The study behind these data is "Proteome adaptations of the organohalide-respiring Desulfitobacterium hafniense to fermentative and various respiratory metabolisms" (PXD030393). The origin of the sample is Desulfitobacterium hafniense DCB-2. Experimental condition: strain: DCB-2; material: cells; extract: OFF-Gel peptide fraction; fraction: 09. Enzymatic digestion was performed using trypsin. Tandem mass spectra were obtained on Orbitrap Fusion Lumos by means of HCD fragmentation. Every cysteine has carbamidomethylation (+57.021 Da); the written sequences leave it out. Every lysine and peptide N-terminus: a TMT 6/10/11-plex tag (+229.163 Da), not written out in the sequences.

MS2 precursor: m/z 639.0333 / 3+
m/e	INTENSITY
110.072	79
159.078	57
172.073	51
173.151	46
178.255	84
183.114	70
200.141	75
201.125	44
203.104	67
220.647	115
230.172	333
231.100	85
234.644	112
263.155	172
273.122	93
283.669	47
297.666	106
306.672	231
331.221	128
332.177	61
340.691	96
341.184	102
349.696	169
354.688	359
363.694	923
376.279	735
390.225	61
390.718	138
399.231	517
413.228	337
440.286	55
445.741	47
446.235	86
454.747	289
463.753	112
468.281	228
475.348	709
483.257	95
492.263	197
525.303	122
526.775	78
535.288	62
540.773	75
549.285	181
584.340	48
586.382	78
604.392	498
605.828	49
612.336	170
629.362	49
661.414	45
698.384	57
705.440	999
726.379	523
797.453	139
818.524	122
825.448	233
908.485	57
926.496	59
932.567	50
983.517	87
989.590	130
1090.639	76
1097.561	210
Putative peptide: THGSNVTGNITEVK - 0.99
Bond coverage: 13 of 13; Observed mass: 1914.078 Da
Fragment ions:
mz,ion
110.07,Imm-H
159.08,internal TG
172.07,internal GN
183.11,internal VT-H2O
201.13,internal VT
203.10,internal TE-CO
230.17,tag ion
231.10,internal TE
234.64,b2(2+)
263.16,b3(2+)
273.12,internal TGN
297.67,b4-H2O(2+)
306.67,b4(2+)
331.22,b1
354.69,b5-H2O(2+)
363.69,b5(2+)
376.28,y1
413.23,b6(2+)
440.29,a2
454.75,b7-H2O(2+)
463.75,b7(2+)
468.28,b2
475.35,y2
483.26,b8-H2O(2+)
492.26,b8(2+)
525.30,b3
540.77,b9-NH3(2+)
549.29,b9(2+)
584.34,a4
586.38,y3-H2O
604.39,y3
605.83,b10(2+)
612.34,b4
698.38,a5
705.44,y4
726.38,b5
797.45,a6
818.52,y5
825.45,b6
908.49,b7-H2O
926.50,b7
932.57,y6
983.52,b8
989.59,y7
1090.64,y8
1097.56,b9